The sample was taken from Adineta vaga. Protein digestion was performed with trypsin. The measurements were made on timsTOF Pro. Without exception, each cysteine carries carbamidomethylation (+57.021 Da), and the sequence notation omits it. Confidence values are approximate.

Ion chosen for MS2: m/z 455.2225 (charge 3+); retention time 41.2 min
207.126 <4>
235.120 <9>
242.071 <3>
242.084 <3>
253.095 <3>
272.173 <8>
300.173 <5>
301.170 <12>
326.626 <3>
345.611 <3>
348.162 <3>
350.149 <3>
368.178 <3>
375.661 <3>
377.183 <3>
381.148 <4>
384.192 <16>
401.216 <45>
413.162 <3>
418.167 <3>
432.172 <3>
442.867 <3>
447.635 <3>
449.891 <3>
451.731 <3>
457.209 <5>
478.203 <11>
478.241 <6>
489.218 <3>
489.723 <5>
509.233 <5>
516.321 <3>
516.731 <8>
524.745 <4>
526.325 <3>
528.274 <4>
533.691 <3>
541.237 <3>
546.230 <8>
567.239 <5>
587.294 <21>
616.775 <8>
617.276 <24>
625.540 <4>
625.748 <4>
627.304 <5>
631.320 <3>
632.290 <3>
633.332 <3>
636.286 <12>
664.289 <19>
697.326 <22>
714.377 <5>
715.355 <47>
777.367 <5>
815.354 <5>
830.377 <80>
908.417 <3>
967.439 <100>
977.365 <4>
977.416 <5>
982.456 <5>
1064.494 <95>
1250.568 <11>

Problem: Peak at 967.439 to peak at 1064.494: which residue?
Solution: The gap amounts to 97.055; the matching residue is proline (P) at residue mass 97.053.

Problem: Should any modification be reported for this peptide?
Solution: Negative.

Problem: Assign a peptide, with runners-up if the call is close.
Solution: LWPHDQWPER
Est. probability: 0.99

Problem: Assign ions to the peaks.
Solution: 207.126 -> internal PH-CO, 235.120 -> internal PH, 253.095 -> internal HD, 272.173 -> a2, 300.173 -> b2, 350.149 -> internal PHD, 384.192 -> y3-NH3, 401.216 -> y3, 478.203 -> internal PHDQ, 587.294 -> y4, 616.775 -> y9-H2O++, 617.276 -> y9-NH3++, 664.289 -> internal PHDQW, 715.355 -> y5, 777.367 -> b6, 830.377 -> y6, 967.439 -> y7, 1064.494 -> y8, 1250.568 -> y9

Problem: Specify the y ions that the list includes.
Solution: y3, y4, y5, y6, y7, y8 and y9.